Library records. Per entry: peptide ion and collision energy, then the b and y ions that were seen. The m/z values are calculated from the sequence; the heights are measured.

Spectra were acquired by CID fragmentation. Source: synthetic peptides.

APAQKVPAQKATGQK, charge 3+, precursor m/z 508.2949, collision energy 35
[169.097, 7] = b2
[240.134, 7] = b3
[316.690, 2] = y6^2
[332.193, 2] = y3
[368.193, 7] = b4
[433.241, 9] = y4
[446.256, 7] = b9^2
[464.764, 26] = y9^2
[496.288, 40] = b5
[514.298, 9] = y10^2
[545.822, 5] = b11^2
[578.346, 23] = y11^2
[595.356, 12] = b6
[596.346, 7] = b12^2
[624.857, 5] = b13^2
[632.373, 14] = y6
[642.375, 47] = y12^2
[677.894, 100] = y13^2
[688.886, 9] = b14^2
[726.420, 7] = y14^2
[760.431, 5] = y7
[763.446, 2] = b8
[891.505, 5] = b9
[928.521, 16] = y9

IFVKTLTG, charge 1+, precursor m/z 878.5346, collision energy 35
[261.160, 3] = b2
[360.228, 7] = b3
[488.323, 11] = b4
[519.314, 11] = y5
[589.371, 25] = b5
[618.382, 14] = y6
[702.455, 92] = b6
[765.451, 2] = y7
[803.503, 100] = b7

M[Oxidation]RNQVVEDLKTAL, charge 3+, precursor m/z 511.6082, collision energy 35
[203.139, 2] = y2
[273.626, 6] = b4^2
[304.144, 3] = b2
[323.160, 28] = b5^2
[372.695, 37] = b6^2
[395.221, 9] = y7^2
[432.282, 14] = y4
[437.216, 41] = b7^2
[444.755, 36] = y8^2
[494.290, 16] = y9^2
[545.366, 7] = y5
[546.245, 12] = b4
[551.271, 14] = b9^2
[558.319, 1] = y10^2
[615.319, 7] = b10^2
[645.314, 28] = b5
[660.393, 28] = y6
[665.843, 16] = b11^2
[693.391, 4] = y12^2
[701.361, 100] = b12^2
[744.382, 13] = b6
[789.435, 47] = y7
[888.504, 24] = y8
[988.452, 1] = b8

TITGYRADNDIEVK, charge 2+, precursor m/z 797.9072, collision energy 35
[246.181, 14] = y2
[316.187, 1] = b3
[375.224, 5] = y3
[488.308, 35] = y4
[536.271, 2] = b5
[554.257, 5] = b10^2
[603.335, 3] = y5
[610.799, 3] = b11^2
[611.807, 1] = y10^2
[640.318, 3] = y11^2
[675.320, 4] = b12^2
[690.841, 18] = y12^2
[692.373, 7] = b6
[717.378, 28] = y6
[724.854, 3] = b13^2
[747.383, 2] = y13^2
[763.410, 3] = b7
[832.405, 3] = y7
[878.437, 44] = b8
[903.442, 6] = y8
[992.480, 5] = b9
[1059.543, 2] = y9
[1107.506, 100] = b10
[1220.591, 27] = b11
[1222.606, 2] = y10
[1279.628, 3] = y11
[1349.633, 93] = b12
[1380.675, 7] = y12
[1448.702, 34] = b13

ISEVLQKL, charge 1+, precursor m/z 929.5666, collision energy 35
[330.166, 9] = b3
[388.255, 21] = y3
[429.234, 47] = b4
[501.340, 34] = y4
[542.318, 44] = b5
[600.408, 28] = y5
[670.377, 100] = b6
[729.451, 18] = y6
[798.472, 71] = b7
[816.483, 31] = y7

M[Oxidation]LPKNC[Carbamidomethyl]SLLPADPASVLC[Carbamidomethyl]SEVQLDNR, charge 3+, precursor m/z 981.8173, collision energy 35
[289.162, 3] = y2
[404.189, 6] = y3
[480.736, 1] = b8^2
[517.273, 10] = y4
[537.278, 3] = b9^2
[560.756, 1] = y9^2
[585.804, 1] = b10^2
[600.317, 2] = b5
[617.298, 2] = y10^2
[621.323, 2] = b11^2
[645.331, 20] = y5
[666.832, 1] = y11^2
[678.836, 3] = b12^2
[710.348, 1] = y12^2
[744.400, 15] = y6
[745.867, 8] = y13^2
[760.348, 2] = b6
[762.881, 3] = b14^2
[794.393, 25] = y14^2
[806.397, 5] = b15^2
[847.380, 15] = b7
[851.907, 6] = y15^2
[855.931, 7] = b16^2
[873.442, 10] = y7
[887.425, 2] = y16^2
[912.473, 17] = b17^2
[935.952, 100] = y17^2
[960.464, 32] = b8
[992.489, 4] = b18^2
[1036.005, 3] = b19^2
[1073.548, 53] = b9
[1092.552, 3] = y20^2
[1100.526, 10] = b20^2
[1120.505, 29] = y9
[1150.060, 20] = b21^2
[1170.601, 2] = b10
[1172.567, 3] = y21^2
[1214.089, 16] = b22^2
[1229.589, 2] = y22^2
[1233.589, 29] = y10
[1241.638, 6] = b11
[1270.631, 15] = b23^2
[1293.636, 1] = y23^2
[1328.145, 4] = b24^2
[1332.658, 5] = y11
[1342.163, 4] = y24^2
[1356.665, 13] = b12
[1385.166, 1] = b25^2
[1419.690, 4] = y12
[1490.727, 1] = y13
[1524.755, 1] = b14
[1587.780, 7] = y14
[1702.807, 1] = y15
[1710.855, 1] = b16
[1870.896, 3] = y17

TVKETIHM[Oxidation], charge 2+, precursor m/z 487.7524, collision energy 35
[166.053, 9] = y1
[201.123, 11] = b2
[303.112, 16] = y2
[329.218, 2] = b3
[387.694, 100] = y6^2
[405.229, 19] = b7^2
[416.196, 5] = y3
[437.229, 6] = y7^2
[458.261, 8] = b4
[517.244, 11] = y4
[559.309, 2] = b5
[646.286, 27] = y5
[672.393, 11] = b6
[774.381, 50] = y6
[809.452, 20] = b7

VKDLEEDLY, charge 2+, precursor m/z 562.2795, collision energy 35
[182.081, 23] = y1
[228.171, 3] = b2
[228.644, 5] = b4^2
[295.165, 6] = y2
[410.192, 5] = y3
[415.201, 3] = b7^2
[456.282, 10] = b4
[471.743, 13] = b8^2
[512.745, 3] = y8^2
[539.235, 20] = y4
[585.324, 18] = b5
[668.277, 8] = y5
[714.367, 17] = b6
[781.361, 1] = y6
[829.394, 14] = b7
[896.388, 7] = y7
[942.478, 100] = b8
[1024.483, 2] = y8

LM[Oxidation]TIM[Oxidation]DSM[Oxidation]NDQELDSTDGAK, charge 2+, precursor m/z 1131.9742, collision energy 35
[362.174, 8] = b3
[390.198, 12] = y4
[475.258, 8] = b4
[491.246, 23] = y5
[578.278, 77] = y6
[622.294, 12] = b5
[693.305, 92] = y7
[737.321, 35] = b6
[806.389, 100] = y8
[824.353, 8] = b7
[894.849, 8] = y16^2
[935.432, 73] = y9
[951.391, 15] = y17^2
[971.388, 12] = b8
[1001.914, 54] = y18^2
[1063.490, 58] = y10
[1075.432, 12] = y19^2
[1085.431, 27] = b9
[1178.517, 54] = y11
[1200.458, 46] = b10
[1292.560, 65] = y12
[1328.517, 19] = b11
[1439.595, 50] = y13
[1457.559, 27] = b12
[1526.628, 85] = y14
[1570.643, 31] = b13
[1641.654, 65] = y15
[1685.670, 46] = b14
[1772.702, 8] = b15
[1788.690, 69] = y16
[1873.750, 4] = b16
[1901.774, 8] = y17
[1988.777, 23] = b17

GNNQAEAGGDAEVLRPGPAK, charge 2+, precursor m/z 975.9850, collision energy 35
[372.224, 2] = y4
[414.173, 1] = b4
[469.277, 38] = y5
[485.210, 4] = b5
[519.309, 2] = y10^2
[576.822, 2] = y11^2
[614.253, 6] = b6
[625.378, 37] = y6
[669.362, 15] = y14^2
[685.290, 12] = b7
[733.884, 7] = y15^2
[738.462, 29] = y7
[741.850, 4] = b15^2
[742.311, 15] = b8
[769.402, 5] = y16^2
[790.377, 7] = b16^2
[799.333, 1] = b9
[818.887, 6] = b17^2
[833.431, 9] = y17^2
[837.531, 57] = y8
[867.414, 7] = b18^2
[890.453, 34] = y18^2
[902.932, 11] = b19^2
[914.360, 28] = b10
[947.474, 10] = y19^2
[966.573, 56] = y9
[985.397, 1] = b11
[1037.610, 87] = y10
[1114.440, 8] = b12
[1152.637, 13] = y11
[1209.659, 32] = y12
[1213.508, 1] = b13
[1266.680, 100] = y13
[1326.592, 6] = b14
[1337.717, 76] = y14
[1466.760, 35] = y15
[1482.693, 86] = b15
[1537.797, 30] = y16
[1636.767, 6] = b17
[1665.855, 1] = y17